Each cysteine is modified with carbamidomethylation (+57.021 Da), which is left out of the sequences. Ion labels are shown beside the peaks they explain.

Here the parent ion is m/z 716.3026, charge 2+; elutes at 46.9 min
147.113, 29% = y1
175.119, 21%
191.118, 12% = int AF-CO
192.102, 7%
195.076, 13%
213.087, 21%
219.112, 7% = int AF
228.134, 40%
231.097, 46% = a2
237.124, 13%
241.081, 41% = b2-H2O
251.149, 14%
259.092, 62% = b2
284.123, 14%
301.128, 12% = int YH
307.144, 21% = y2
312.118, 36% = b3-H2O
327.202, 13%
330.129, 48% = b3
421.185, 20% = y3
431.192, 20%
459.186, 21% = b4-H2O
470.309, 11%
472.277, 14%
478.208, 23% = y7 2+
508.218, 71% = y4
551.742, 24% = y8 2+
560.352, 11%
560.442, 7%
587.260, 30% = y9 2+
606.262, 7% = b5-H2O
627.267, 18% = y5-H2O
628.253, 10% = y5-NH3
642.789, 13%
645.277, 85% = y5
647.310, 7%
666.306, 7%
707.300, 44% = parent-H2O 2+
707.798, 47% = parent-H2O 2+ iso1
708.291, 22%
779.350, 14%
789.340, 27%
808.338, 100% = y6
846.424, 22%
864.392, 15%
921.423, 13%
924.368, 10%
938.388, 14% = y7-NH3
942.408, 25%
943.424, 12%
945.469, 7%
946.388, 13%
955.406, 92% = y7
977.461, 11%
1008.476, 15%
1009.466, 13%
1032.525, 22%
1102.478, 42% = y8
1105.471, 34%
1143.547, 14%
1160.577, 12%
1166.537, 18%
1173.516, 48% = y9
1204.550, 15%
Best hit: EEAFFYHSNCK (near certain)
Theoretical neutral mass: 1430.5925 Da
Mass error: -1.3 ppm
Bonds covered: 9 of 10
Protein match: Thymocyte nuclear protein 1 (THYN1, Q9P016)
Protein positions: 109-119
Organism: Homo sapiens
Precursor neutral mass: 1430.591 Da
Order not fixed by the main ion series: none

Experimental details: The sample was sourced from Homo sapiens. Sample details: strain: NB4; material: cells; medium: RPMI-1640; method: label-free nanoLC-MS/MS, Q Exactive, Top10 HCD. Fragmentation technique: HCD.